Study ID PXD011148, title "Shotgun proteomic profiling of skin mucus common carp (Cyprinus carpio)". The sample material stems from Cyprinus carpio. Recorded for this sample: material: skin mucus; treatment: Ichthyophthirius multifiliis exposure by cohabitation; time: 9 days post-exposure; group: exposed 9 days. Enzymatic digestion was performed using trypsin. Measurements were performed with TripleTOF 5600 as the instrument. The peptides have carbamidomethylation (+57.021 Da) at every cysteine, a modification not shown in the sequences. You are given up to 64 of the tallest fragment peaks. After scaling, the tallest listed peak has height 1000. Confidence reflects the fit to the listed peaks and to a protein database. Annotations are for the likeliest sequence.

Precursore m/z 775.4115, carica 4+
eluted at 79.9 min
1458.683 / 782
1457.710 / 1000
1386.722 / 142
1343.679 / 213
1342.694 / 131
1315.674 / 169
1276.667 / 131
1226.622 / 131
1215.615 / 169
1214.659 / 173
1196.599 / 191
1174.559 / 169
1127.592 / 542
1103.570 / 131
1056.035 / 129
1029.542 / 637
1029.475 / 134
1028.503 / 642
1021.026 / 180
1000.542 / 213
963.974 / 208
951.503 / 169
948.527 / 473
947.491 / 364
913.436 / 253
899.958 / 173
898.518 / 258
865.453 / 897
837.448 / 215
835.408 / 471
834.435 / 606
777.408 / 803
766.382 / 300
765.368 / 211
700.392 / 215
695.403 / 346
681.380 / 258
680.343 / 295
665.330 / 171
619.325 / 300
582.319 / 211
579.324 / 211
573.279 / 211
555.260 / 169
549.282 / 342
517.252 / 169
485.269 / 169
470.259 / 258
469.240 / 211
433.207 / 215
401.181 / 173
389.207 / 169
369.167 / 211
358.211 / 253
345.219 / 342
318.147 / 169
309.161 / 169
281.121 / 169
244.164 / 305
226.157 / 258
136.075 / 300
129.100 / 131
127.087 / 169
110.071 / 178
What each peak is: 244.164 [y2] | 345.219 [y3] | 579.324 [y5] | 777.408 [y7] | 389.207 [y7++] | 834.435 [y8] | 619.325 [b5] | 766.382 [b6] | 865.453 [b7] | 1028.503 [b8] | 1127.592 [b9] | 1342.694 [b11] | 1457.710 [b12] | 680.343 [b17+++] | 1196.599 [b10-H2O] | 433.207 [PTYA internal] | 469.240 [QDPK internal] | 470.259 [DQLL internal] | 485.269 [KDQL internal] | 582.319 [PKDQL internal] | 695.403 [PKDQLL internal] | 136.075 [imm Y]
Candidates, best first:
- AYLRDFVYVSQDPKDQLLLGPTYATPK | secure
PTMs: none; Molecular formula: C144H220N34O42; Backbone bonds with an ion: 13 of 26; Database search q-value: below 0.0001; Observed mass: 3097.617 Da